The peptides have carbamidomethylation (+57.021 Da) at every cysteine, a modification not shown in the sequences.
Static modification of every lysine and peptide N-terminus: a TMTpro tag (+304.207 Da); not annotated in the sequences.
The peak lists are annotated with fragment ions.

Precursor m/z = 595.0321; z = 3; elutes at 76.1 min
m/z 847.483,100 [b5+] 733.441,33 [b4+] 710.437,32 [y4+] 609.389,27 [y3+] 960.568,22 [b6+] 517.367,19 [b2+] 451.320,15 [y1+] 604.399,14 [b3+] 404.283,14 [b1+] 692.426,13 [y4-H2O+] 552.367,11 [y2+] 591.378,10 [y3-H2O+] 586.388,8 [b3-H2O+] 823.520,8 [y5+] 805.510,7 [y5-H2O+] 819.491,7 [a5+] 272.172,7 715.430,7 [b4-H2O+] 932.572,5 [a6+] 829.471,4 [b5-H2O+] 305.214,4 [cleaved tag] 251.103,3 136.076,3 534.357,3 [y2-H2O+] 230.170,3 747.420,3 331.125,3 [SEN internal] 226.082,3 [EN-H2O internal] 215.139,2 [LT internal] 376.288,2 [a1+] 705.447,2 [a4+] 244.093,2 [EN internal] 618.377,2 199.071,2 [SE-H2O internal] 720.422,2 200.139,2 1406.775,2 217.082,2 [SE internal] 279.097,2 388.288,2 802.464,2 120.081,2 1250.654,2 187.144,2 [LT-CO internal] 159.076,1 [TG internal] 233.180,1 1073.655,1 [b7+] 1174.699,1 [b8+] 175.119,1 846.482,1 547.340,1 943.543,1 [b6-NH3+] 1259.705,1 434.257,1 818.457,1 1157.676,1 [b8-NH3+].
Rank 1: VLSENILTGTK
How sure: very high
Formula: C67[13C]14H141N15[15N]4O24; Calculated mass: 1782.0748 Da; Error: -0.2 ppm; Matched intensity: 90%; Bond coverage: 10 of 10; Protein: Cytosolic acyl coenzyme A thioester hydrolase (Acot7, Q64559); Protein positions: 143-153; Protein's organism: Rattus norvegicus; Observed mass: 1782.074 Da; Specificity: one end was not made by the enzyme; Residues the ladder does not order: none

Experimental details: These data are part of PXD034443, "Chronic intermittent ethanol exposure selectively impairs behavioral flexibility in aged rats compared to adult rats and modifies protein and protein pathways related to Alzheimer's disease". The sample was obtained from Rattus norvegicus. Sample conditions: material: hippocampus; time: young adult (8 weeks old at start); tmt mix: ethanol gavage and water gavage rats; fraction: 13. Proteins were cut into peptides with trypsin. Tandem mass spectra were obtained on Q Exactive HF.